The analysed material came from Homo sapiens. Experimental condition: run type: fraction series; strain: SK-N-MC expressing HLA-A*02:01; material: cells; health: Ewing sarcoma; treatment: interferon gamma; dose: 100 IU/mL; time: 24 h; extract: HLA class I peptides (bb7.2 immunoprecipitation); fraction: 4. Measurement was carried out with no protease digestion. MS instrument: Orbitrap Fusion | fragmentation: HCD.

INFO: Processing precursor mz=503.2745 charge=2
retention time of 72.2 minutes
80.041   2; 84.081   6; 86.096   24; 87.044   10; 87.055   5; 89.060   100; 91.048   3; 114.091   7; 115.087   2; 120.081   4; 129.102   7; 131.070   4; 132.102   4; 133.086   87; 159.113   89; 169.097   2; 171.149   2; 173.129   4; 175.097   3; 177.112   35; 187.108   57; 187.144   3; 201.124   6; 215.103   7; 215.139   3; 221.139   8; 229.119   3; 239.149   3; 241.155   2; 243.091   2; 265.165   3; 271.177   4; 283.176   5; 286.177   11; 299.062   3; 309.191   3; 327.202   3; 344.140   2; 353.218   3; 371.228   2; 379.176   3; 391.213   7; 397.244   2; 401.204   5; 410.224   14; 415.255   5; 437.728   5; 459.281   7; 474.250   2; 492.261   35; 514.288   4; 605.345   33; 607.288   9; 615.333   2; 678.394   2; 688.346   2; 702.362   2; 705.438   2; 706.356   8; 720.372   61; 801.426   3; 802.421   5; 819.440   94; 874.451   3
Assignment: SVVDLTCRL 99%
Modifications: none; Elemental formula: C42H76N12O14S; Monoisotopic mass: 1004.5325 Da; Precursor error: +2.0 ppm; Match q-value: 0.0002; Measured neutral mass: 1004.534 Da
Assigned peaks: Imm-L/I (86.096), y1-H2O (114.091), y1 (132.102), a2 (159.113), b2-H2O (169.097), b2 (187.108), LT-CO internal (187.144), DL-CO internal (201.124), VD internal (215.103), LT internal (215.139), DL internal (229.119), y2-NH3 (271.177), b3 (286.177), y3 (391.213), b4 (401.204), y7++ (410.224), b8++ (437.728), y4-H2O (474.250), y4 (492.261), b5 (514.288), y5 (605.345), b6 (615.333), y6-H2O (702.362), y6 (720.372), y7-H2O (801.426), y7-NH3 (802.421), y7 (819.440), b8 (874.451)